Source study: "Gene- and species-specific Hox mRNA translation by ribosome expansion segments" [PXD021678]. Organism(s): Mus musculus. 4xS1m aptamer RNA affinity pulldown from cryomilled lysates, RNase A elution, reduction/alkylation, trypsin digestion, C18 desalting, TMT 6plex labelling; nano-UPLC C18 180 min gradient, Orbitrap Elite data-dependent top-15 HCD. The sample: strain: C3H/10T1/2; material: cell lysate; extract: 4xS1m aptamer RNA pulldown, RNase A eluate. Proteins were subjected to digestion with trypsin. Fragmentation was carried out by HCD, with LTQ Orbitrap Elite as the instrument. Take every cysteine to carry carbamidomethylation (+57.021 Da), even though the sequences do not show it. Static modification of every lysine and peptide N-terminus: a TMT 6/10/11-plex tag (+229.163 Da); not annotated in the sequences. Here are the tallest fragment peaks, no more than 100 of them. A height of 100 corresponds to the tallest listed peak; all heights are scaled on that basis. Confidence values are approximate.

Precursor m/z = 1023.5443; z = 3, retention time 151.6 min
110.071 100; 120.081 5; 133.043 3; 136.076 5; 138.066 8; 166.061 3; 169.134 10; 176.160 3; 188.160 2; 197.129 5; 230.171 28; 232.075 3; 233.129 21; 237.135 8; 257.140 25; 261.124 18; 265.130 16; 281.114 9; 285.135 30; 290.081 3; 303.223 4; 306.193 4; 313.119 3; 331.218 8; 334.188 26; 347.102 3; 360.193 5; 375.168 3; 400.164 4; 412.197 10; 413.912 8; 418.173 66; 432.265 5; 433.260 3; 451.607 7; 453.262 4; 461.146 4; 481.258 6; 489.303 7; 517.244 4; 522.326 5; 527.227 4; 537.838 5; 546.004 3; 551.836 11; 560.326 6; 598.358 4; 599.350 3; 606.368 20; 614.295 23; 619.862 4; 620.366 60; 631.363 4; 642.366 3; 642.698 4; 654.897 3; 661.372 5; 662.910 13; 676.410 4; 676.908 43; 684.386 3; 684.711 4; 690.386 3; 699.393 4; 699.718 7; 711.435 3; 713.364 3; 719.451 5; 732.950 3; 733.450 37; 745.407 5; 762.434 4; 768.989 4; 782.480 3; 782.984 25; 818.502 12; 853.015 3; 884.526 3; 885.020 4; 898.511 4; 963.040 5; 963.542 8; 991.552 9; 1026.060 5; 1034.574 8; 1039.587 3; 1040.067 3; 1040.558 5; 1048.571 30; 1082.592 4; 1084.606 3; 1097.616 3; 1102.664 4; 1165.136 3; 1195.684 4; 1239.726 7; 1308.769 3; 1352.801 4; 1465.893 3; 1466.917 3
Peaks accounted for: H immonium (110.071) | y3 (418.173) | b7²⁺ (620.366) | b8²⁺ (676.908) | b9²⁺ (733.450) | HF internal (285.135) | b15²⁺ (1048.571) | cleaved tag (230.171) | PVH internal (334.188) | HF-CO internal (257.140) | b10²⁺ (782.984) | y5 (614.295) | PY-CO internal (233.129) | PY internal (261.124) | b11²⁺ (818.502) | b6²⁺ (551.836) | VP-CO internal (169.134) | b14²⁺ (991.552) | y2 (281.114) | VH internal (237.135) | b13²⁺ iso1 (963.542) | b1 (331.218) | b7 (1239.726) | b3 (560.326) | PVHF internal (481.258) | b13²⁺ (963.040) | F immonium (120.081) | PYV internal (360.193) | Y immonium (136.076) | VP internal (197.129) | b2 (432.265) | b5 (745.407) | CEGN internal (461.146) | b4 (631.363) | b8 (1352.801) | b6 (1102.664) | a1 (303.223) | b12²⁺ (898.511) | y4 (517.244) | y3-H2O (400.164) | AC internal (232.075) | b15-NH3²⁺ (1040.067) | CE internal (290.081) | b9 (1465.893) | y6 (713.364) | CEG internal (347.102) | C(cam) immonium (133.043) | VPVH internal (433.260) | NPY internal (375.168)
Assignment: TTQANKHIIVACEGNPYVPVHFD [almost certain, 99%]
Monoisotopic mass: 3067.5955 Da
Protein match: Ribonuclease pancreatic (RNASE1, P61823)
Precursor neutral mass: 3067.611 Da